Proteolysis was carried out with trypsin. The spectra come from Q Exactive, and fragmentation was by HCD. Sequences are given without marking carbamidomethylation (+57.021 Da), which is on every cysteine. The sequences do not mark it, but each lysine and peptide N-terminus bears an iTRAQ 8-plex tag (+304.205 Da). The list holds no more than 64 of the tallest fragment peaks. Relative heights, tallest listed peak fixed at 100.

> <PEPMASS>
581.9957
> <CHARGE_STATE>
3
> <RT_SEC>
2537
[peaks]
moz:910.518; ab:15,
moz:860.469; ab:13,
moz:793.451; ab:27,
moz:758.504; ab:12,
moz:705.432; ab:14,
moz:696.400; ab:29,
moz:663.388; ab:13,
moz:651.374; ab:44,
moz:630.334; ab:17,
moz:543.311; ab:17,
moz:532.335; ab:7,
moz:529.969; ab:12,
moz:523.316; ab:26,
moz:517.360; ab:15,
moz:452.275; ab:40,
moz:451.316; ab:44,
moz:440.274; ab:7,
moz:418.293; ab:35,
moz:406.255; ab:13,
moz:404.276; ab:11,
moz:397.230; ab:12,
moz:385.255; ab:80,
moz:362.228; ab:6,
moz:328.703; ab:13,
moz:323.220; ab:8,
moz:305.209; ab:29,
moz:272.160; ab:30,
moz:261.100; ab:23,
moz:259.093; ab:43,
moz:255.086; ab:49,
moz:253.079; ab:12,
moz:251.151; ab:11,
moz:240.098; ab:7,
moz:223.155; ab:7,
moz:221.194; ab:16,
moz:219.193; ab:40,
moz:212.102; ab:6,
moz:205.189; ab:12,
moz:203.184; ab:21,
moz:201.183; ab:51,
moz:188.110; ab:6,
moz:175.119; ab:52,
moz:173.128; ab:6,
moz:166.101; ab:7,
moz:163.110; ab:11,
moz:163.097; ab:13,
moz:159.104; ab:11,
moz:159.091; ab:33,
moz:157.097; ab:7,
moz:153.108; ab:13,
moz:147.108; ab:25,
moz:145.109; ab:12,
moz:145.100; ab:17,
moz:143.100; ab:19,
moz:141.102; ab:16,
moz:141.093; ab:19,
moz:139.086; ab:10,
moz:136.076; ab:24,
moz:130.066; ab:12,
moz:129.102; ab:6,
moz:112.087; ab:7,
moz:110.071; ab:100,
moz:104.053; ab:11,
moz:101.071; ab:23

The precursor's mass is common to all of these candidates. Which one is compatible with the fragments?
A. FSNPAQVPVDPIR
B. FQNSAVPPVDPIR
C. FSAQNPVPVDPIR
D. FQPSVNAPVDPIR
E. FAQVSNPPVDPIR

E, that is, FAQVSNPPVDPIR. Matched b and y ions by option: 4 for A, 6 for B, 4 for C, 4 for D and 8 for E.

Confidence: near certain
What each peak is: y3+ at 385.255, y1+ at 175.119, b3+ at 651.374, b1+ at 452.275, intact tag at 305.209, y6+ at 696.400, y7+ at 793.451, b2+ at 523.316, imm Q at 101.071, y7++ at 397.230, imm R-NH3 at 112.087